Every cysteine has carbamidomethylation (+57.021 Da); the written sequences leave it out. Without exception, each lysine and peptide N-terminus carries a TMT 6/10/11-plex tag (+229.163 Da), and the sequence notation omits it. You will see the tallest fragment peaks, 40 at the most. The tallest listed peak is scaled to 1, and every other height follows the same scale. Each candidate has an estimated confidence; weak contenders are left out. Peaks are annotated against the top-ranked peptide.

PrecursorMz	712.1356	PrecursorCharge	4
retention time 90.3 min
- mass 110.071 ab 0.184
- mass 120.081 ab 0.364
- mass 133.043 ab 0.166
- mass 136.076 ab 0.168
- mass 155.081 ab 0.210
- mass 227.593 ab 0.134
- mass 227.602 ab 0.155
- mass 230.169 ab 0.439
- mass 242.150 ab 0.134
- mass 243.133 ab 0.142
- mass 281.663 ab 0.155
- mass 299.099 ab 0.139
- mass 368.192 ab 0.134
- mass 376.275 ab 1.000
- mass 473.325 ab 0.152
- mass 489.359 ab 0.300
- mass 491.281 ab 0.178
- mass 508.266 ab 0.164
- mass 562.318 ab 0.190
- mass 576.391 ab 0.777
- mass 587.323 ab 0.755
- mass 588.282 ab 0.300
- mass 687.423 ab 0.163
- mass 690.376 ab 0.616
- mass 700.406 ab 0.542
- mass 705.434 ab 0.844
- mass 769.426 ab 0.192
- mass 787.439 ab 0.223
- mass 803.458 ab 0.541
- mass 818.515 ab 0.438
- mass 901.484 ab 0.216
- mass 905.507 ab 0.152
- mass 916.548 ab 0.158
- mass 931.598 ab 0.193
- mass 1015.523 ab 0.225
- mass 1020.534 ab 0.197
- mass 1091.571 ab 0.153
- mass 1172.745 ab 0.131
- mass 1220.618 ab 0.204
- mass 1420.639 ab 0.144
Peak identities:
376.275  y1
705.434  y4
576.391  y3
587.323  b3
700.406  b4
230.169  intact tag
818.515  y5
489.359  y2
1015.523  b7
787.439  b5
901.484  b6
155.081  internal GP
931.598  y6
769.426  b5-H2O
133.043  Imm-C(cam)
687.423  y4-H2O
1420.639  b11
243.133  internal LE
242.150  internal LQ
1172.745  y8
Rank 1: ELDLSNNCMGGPGVLQLLESLK
ID confidence: almost certain, 99%
PTMs: only the fixed ones; Molecular formula: C117[13C]8H211N29[15N]2O39S2; Mass error: +0.1 ppm; Cleavages seen: 13 of 21; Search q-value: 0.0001; Organism: Mus musculus; Residues the ladder does not order: E1-D3, C8-G11, P12-V14, L15-Q16

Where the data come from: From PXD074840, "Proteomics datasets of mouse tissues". Origin (species): Mus musculus. Conditions of this sample: strain: C57BL/6N; sex: male and female mixed in TMT set. Proteins were digested with trypsin. Acquisition: HCD on Orbitrap Exploris 240.